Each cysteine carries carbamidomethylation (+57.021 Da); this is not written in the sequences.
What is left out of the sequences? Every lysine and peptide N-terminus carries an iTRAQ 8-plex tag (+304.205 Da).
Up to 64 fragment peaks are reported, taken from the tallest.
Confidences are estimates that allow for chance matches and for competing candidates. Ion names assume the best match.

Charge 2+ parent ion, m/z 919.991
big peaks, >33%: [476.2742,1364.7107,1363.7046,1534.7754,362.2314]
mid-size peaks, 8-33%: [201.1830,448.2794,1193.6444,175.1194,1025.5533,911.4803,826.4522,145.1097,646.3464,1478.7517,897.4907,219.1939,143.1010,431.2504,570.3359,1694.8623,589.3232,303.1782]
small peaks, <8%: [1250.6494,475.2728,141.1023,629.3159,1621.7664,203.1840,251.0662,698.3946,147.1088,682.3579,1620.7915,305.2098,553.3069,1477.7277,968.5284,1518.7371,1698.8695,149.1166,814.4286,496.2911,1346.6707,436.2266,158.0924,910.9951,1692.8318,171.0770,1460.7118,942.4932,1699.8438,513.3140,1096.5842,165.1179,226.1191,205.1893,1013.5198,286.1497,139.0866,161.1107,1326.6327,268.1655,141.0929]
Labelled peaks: 175.1194 -> y1 +R, 303.1782 -> y3 +GA, 513.3140 -> y5 +PI, 570.3359 -> y6 +G, 698.3946 -> y7 +Q, 826.4522 -> y9 +GA, 897.4907 -> y10 +A, 968.5284 -> y11 +A, 1025.5533 -> y12 +G, 1096.5842 -> y13 +A, 1193.6444 -> y14 +P, 1250.6494 -> y15 +G, 1363.7046 -> y16 +P[+15.9949], 682.3579 -> y16++, 362.2314 -> b1 +G, 476.2742 -> b2 +N, 589.3232 -> b3 +P[+15.9949], 646.3464 -> b4 +G, 814.4286 -> b6 +PA, 942.4932 -> b8 +GA, 1013.5198 -> b9 +A, 158.0924 -> y1-NH3, 286.1497 -> y3-NH3, 496.2911 -> y5-NH3, 553.3069 -> y6-NH3, 1346.6707 -> y16-NH3, 1460.7118 -> y17-NH3, 629.3159 -> b4-NH3, 448.2794 -> a2, 910.9951 -> precursor-H2O++, 911.4803 -> precursor-NH3++, 171.0770 -> int. P[+15.9949]G, 226.1191 -> int. GPA, 268.1655 -> int. GPI, 305.2098 -> intact tag, 1364.7107 -> y16 isotope
Peptide call: GNP[+15.9949]GPAGAAGAQGPIGAR - 90%
Modified residues: oxidation on P3
Share of listed intensity explained: 69%
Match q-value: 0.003
Protein match: Collagen type I alpha 2 (COLlA2, E2IPR2)

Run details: organism=Ctenopharyngodon idella. Protease for the digest: trypsin. Spectra were acquired on Q Exactive.